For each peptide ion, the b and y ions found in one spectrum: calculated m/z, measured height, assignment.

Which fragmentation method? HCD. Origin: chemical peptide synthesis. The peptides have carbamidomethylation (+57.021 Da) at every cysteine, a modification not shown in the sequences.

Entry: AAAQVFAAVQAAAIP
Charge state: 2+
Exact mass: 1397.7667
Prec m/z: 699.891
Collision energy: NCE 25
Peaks
1170.627=1000 "b13"
116.071=971 "y1"
441.246=571 "b5"
730.388=486 "b8"
829.457=400 "b9"
1099.589=400 "b12"
1028.552=371 "b11"
342.177=314 "b4"
659.351=314 "b7"
957.515=286 "b10"
229.155=229 "y2"
588.314=229 "b6"
214.119=143 "b3"
1283.711=114 "b14"
143.081=86 "b2"
958.536=86 "y10"

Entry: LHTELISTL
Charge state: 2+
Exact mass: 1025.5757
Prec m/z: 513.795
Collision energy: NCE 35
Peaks
594.325=1000 "b5"
132.102=720 "y1"
251.150=620 "b2"
481.241=560 "b4"
233.150=510 "y2"
707.409=330 "b6"
352.198=230 "b3"
776.440=210 "y7"
354.208=80 "b6(2+)"
794.441=60 "b7"
320.182=50 "y3"

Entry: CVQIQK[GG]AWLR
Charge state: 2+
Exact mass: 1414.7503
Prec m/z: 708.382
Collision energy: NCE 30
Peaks
915.516=1000 "y6"
1156.659=910 "y8"
1028.600=740 "y7"
388.165=720 "b3"
260.106=450 "b2"
787.457=420 "y5"
545.319=310 "y4"
474.282=260 "y3"
175.119=240 "y1"
288.203=170 "y2"
501.249=100 "b4"
578.833=90 "y8(2+)"
629.308=60 "b5"

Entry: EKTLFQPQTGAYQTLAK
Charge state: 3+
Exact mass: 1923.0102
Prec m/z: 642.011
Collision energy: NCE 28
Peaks
589.314=1000 "y11(2+)"
952.510=820 "y9"
851.462=590 "y8"
747.404=350 "b6"
723.404=310 "y6"
1177.621=230 "y11"
794.441=150 "y7"
560.340=140 "y5"
218.150=120 "y2"
147.113=110 "y1"
619.345=110 "b5"
362.205=100 "y6(2+)"
432.282=90 "y4"
258.145=80 "b2"
537.285=80 "b9(2+)"
476.759=60 "y9(2+)"
472.277=40 "b4"
844.456=40 "b7"
1080.568=40 "y10"
422.732=30 "b7(2+)"
486.761=30 "b8(2+)"
972.515=30 "b8"
331.234=20 "y3"

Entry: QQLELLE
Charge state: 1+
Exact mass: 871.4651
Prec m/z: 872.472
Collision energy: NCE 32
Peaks
257.124=1000 "b2"
370.208=604 "b3"
499.251=604 "b4"
612.335=340 "b5"
261.145=245 "y2"
725.419=113 "b6"
148.060=76 "y1"
374.229=57 "y3"